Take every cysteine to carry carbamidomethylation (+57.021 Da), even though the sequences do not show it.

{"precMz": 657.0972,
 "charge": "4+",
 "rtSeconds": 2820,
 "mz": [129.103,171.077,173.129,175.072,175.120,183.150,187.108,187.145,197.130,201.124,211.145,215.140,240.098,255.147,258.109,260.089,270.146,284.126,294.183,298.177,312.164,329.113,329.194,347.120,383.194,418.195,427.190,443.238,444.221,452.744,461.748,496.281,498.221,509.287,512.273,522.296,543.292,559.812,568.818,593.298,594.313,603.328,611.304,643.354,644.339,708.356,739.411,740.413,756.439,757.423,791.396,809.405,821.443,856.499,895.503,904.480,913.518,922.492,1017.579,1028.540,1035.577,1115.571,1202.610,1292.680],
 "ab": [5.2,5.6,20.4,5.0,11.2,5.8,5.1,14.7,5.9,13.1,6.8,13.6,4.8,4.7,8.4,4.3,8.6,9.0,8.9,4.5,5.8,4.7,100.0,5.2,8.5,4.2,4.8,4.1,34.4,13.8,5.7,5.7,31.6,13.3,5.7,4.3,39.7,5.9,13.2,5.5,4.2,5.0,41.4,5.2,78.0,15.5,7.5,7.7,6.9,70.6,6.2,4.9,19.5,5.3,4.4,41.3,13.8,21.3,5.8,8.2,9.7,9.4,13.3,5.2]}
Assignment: IPADVDPLTITSSLSSDGVLTVN[Deamidated]GPR
How sure: 98%
Other possibilities: none
Theoretical neutral mass: 2624.3545 Da | Matched intensity: 81% | Backbone bonds with an ion: 18 of 25 | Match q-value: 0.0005 | Source protein: Alpha-crystallin B chain (CRYAB, P02511) | Taxon: Homo sapiens | Neutral mass: 2624.360 Da
Interpreted peaks: {"173.129": "internal SL-CO", "175.072": "internal SS", "175.120": "y(1)+", "183.150": "a(2)+", "187.145": "internal LT-CO", "197.130": "internal LT-H2O", "201.124": "internal SL", "211.145": "b(2)+", "215.140": "internal LT", "255.147": "y(2)-NH3+", "260.089": "internal SDG", "284.126": "internal PAD", "312.164": "y(3)-NH3+", "329.194": "y(3)+", "347.120": "internal SSDG", "383.194": "internal PADV", "427.190": "y(4)-NH3+", "444.221": "y(4)+", "496.281": "b(5)+", "498.221": "internal PADVD", "543.292": "y(5)+", "593.298": "b(6)-H2O+", "611.304": "b(6)+", "644.339": "y(6)+", "708.356": "b(7)+", "739.411": "y(7)-H2O+", "757.423": "y(7)+", "821.443": "b(8)+", "856.499": "y(8)+", "895.503": "y(9)-H2O+", "904.480": "b(9)-H2O+", "913.518": "y(9)+", "922.492": "b(9)+", "1028.540": "y(10)+", "1035.577": "b(10)+", "1115.571": "y(11)+", "1202.610": "y(12)+", "1292.680": "b(13)-H2O+"}

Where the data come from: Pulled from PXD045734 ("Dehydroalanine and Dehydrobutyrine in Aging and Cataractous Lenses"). Organism: Homo sapiens. Protease used: trypsin. MS instrument: Q Exactive | fragmentation: HCD.